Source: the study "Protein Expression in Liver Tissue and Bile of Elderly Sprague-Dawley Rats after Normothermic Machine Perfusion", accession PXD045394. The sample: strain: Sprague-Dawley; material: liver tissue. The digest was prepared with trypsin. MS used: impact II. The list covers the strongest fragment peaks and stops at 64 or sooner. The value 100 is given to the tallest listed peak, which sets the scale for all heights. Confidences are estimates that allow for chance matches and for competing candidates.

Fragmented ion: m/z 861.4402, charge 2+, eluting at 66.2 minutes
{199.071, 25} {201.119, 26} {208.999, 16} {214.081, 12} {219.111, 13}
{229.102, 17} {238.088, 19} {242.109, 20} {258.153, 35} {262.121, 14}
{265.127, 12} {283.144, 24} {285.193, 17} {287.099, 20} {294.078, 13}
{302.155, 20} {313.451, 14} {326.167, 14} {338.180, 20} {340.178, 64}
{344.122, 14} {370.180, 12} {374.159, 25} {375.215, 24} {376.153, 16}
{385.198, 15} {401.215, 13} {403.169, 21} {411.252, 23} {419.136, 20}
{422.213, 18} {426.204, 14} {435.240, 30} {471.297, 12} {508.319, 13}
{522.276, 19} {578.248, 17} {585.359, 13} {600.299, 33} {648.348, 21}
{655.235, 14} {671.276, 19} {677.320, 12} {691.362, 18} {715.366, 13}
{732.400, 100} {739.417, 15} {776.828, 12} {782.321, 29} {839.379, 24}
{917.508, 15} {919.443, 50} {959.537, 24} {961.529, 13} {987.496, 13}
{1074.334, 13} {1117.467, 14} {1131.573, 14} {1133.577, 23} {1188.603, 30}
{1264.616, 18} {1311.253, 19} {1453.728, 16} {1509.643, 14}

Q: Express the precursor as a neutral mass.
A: Evaluating 2 × (m/z − 1.00728) gives 1720.866 Da.

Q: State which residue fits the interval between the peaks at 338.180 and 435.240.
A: Delta = 97.060; match: proline (P) (residue mass 97.053).

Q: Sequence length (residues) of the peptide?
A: Peptide length = 16 residues.

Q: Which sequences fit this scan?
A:
- IGVTYGGDNIPLSPYR - 0.99

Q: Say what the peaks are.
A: 287.10: int. GDN; 338.18: y2; 344.12: int. GGDN; 435.24: y3; 522.28: y4; 648.35: b7; 715.37: y6-NH3; 732.40: y6; 959.54: y8; 1131.57: y10; 1188.60: y11

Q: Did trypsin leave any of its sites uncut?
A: Missed sites: 0.